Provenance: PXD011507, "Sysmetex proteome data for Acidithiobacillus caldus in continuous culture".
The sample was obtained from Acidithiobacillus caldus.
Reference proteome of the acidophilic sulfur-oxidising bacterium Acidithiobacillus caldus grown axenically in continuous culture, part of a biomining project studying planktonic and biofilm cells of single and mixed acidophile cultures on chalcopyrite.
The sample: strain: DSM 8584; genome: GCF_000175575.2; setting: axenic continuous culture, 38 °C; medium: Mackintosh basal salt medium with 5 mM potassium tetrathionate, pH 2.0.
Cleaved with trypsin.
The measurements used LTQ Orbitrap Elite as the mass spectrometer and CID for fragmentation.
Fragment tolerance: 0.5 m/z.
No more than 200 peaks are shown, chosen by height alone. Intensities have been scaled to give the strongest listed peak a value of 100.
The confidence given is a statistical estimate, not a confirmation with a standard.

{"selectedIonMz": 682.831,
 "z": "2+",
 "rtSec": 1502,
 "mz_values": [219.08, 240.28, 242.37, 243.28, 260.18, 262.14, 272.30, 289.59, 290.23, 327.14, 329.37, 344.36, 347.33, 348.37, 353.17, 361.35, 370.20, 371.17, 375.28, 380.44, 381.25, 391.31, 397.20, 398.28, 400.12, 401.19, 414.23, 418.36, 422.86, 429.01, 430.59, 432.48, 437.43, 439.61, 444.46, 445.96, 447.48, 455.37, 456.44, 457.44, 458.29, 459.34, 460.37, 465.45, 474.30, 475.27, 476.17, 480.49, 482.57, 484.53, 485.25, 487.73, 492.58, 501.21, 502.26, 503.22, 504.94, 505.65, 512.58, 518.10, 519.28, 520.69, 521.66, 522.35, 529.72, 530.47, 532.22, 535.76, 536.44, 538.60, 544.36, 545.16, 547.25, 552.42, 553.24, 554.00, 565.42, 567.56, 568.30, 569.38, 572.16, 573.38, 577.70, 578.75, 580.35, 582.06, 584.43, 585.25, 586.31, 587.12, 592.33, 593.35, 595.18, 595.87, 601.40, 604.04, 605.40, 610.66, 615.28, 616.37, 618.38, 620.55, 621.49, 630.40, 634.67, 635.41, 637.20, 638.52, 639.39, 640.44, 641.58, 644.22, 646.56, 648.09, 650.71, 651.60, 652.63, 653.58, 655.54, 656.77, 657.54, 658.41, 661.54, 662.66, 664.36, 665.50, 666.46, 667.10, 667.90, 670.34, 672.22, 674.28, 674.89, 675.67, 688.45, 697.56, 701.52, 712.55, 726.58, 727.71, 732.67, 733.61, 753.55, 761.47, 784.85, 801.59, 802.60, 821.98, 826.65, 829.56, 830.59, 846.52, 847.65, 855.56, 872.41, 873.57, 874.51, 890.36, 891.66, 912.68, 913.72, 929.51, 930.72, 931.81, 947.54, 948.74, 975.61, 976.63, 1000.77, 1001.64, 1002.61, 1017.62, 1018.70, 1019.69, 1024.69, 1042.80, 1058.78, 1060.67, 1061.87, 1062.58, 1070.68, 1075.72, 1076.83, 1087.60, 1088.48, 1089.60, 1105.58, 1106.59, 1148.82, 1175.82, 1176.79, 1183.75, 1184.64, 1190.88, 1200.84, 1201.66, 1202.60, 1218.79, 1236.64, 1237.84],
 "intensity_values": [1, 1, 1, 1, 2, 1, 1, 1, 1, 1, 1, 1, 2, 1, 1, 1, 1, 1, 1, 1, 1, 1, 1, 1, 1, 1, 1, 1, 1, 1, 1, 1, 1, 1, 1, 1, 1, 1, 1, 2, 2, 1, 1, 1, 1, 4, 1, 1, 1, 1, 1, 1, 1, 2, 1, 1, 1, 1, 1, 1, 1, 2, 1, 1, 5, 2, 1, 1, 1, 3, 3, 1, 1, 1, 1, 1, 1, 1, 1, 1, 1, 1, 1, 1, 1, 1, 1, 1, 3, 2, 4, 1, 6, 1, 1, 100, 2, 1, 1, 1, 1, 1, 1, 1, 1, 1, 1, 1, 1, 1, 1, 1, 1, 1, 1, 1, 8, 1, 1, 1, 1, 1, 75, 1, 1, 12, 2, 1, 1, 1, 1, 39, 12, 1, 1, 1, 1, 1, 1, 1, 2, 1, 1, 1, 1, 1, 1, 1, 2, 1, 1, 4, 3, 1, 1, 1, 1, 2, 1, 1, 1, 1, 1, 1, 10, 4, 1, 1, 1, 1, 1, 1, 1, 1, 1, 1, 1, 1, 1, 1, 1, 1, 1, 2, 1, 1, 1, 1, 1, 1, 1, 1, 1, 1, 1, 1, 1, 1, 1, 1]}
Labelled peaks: 604.04 [y(10)^2+], 674.28 [prec-18^2+], 947.54 [y(8)], 948.74 [y(8) M+1], 846.52 [y(7)], 475.27 [y(4)], 586.31 [y(5)-18], 847.65 [y(7) M+1], 501.21 [b(4)-18], 890.36 [b(7)], 476.17 [y(4) M+1], 502.26 [b(4)-18 M+1]
Sequence: [Carbamyl]-DMQTNKEQSIK (85%) or anything else (15%)
Mods: carbamylation on the N-terminus; Elemental formula: C54H93N17O22S; Explained intensity: 42%; Cleavages seen: 4 of 10; Source protein: Chaperone protein DnaK (dnaK, A0A1E7YMD0); Position in protein: 490-500; Protein's organism: Acidithiobacillus caldus; Order taken from the database: M2-Q3, N5-E7, Q8-K11